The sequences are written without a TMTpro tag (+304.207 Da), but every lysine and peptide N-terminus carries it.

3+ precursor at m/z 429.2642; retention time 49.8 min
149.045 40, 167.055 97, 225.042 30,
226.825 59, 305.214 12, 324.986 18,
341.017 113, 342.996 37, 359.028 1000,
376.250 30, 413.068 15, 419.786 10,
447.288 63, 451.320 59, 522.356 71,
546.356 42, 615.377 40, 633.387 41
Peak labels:
mz,ion
522.356,y2
447.288,b2
451.320,y1
546.356,b3
633.387,b4
615.377,b4-H2O
376.250,b1
305.214,whole tag
First choice: AAVSMAK
P(correct): 99%
PTMs: only the fixed ones
Calculated monoisotopic mass: 1284.7721 Da
Mass error: -1.0 ppm
Matched intensity: 20%
Bond coverage: 6 of 6
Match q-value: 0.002
Precursor neutral mass: 1284.771 Da

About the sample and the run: enzyme=trypsin. Instrument: Orbitrap Fusion Lumos.